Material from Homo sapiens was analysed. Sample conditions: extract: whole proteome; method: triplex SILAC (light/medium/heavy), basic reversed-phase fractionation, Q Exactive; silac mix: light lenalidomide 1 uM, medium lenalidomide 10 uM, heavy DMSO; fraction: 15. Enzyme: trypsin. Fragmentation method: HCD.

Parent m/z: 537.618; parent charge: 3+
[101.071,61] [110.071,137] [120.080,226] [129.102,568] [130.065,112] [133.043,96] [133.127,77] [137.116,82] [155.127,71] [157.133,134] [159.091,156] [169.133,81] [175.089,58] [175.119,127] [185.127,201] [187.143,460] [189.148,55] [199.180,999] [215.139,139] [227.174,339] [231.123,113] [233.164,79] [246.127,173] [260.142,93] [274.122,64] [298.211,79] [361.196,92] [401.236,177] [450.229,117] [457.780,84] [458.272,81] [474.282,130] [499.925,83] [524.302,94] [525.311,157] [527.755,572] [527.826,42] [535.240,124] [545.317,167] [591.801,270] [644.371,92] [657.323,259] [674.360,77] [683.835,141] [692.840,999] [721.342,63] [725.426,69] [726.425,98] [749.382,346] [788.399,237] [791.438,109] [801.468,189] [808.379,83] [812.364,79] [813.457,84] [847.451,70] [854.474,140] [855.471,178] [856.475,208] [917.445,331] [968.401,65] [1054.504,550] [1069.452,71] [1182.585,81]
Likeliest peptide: LLAMKHENEALWR
Posterior probability: 0.99
Molecular formula: C72H115N21O19S; Intensity explained: 57%; Protein match: Heat shock factor protein 1 (HSF1, Q00613); Species: Homo sapiens
Fragment assignments: 175.119 y1, 361.196 y2, 474.282 y3, 545.317 y4, 674.360 y5, 788.399 y6, 917.445 y7, 1054.504 y8, 527.755 y8++, 1182.585 y9, 591.801 y9++, 657.323 y10++, 692.840 y11++, 749.382 y12++, 499.925 y12+++, 227.174 b2, 298.211 b3, 683.835 y11-H2O++, 199.180 a2, 157.133 int(LA-CO), 185.127 int(LA), 260.142 int(MK), 110.071 immonium H, 159.091 immonium W